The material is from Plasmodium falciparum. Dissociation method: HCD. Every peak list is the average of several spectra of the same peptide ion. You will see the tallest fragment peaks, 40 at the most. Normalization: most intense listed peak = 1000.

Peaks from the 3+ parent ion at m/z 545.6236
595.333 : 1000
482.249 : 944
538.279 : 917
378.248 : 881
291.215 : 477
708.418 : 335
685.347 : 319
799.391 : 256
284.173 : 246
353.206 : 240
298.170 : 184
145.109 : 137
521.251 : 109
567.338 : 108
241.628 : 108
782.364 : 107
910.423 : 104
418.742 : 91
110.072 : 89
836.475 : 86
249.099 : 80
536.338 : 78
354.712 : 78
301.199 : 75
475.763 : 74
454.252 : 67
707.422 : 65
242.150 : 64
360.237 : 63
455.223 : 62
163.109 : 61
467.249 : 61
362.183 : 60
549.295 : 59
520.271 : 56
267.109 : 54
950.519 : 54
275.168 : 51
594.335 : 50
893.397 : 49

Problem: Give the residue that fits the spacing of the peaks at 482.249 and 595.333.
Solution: Gap of 113.084 observed, consistent with residue mass 113.084 for leucine or isoleucine (L/I).

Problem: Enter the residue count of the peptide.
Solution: 11 residues long.

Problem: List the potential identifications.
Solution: (+144.10)-AHEILQNFC(+57.02)SK(+144.10) (confidence 99%)

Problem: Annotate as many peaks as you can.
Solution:
110.072 Imm-H
145.109 tag ion
241.628 b3(2+)
242.150 internal LQ
249.099 internal HE-H2O
267.109 internal HE
291.215 y1
298.170 b4(2+)
353.206 b2
354.712 b5(2+)
360.237 y2-H2O
378.248 y2
418.742 b6(2+)
454.252 a3
455.223 y6-H2O(2+)
467.249 b7-NH3(2+)
475.763 b7(2+)
482.249 b3
520.271 y3-H2O
521.251 y3-NH3
538.279 y3
549.295 b8(2+)
567.338 a4
595.333 b4
685.347 y4
708.418 b5
782.364 y5-NH3
799.391 y5
836.475 b6
910.423 y6-NH3
950.519 b7

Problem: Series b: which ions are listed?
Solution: b2, b3, b4, b5, b6, b7 and b8.

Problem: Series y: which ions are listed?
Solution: y1, y2, y3, y4 and y5.